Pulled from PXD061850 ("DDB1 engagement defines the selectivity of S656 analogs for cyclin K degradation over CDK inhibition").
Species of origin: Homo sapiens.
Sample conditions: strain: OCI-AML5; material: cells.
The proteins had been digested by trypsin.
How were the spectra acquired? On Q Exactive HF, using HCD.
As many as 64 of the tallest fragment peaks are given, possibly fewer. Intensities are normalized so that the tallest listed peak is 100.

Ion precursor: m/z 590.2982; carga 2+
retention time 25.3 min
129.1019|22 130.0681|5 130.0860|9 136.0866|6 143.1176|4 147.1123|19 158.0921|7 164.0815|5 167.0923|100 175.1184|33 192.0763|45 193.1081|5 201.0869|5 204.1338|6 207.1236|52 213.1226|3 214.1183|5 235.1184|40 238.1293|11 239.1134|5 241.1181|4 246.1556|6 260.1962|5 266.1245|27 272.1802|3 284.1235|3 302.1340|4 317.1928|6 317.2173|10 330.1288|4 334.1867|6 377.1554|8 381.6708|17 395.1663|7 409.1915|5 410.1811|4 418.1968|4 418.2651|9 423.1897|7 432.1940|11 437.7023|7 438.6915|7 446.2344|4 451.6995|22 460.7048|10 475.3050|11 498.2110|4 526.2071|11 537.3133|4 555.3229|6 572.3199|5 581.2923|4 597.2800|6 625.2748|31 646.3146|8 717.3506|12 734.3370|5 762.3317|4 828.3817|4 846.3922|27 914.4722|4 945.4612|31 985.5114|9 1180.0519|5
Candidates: {"H[+57.0215]AEMVHTGLK": "toss-up, 55%", "[+57.0215]-HAEMVHTGLK": "long shot, 30%"}
The doubt is over which residue is modified.
From protein: Adenylyl cyclase-associated protein 1 (CAP1, Q01518)
Position in protein: 72-81
Species: Homo sapiens
Fragment annotation, taking the likeliest candidate: 129.1019 y1-H2O | 130.0860 y1-NH3 | 147.1123 y1 | 167.0923 a1 | 201.0869 internal AE | 238.1293 a2 | 239.1134 internal HT | 260.1962 y2 | 266.1245 b2 | 317.2173 y3 | 377.1554 b3-H2O | 381.6708 b6++ | 395.1663 b3 | 418.2651 y4 | 423.1897 b7-H2O++ | 432.1940 b7++ | 451.6995 b8-H2O++ | 460.7048 b8++ | 498.2110 a4 | 526.2071 b4 | 537.3133 y5-H2O | 555.3229 y5 | 581.2923 p-H2O++ | 597.2800 a5 | 625.2748 b5 | 734.3370 a6 | 762.3317 b6 | 914.4722 y8 | 985.5114 y9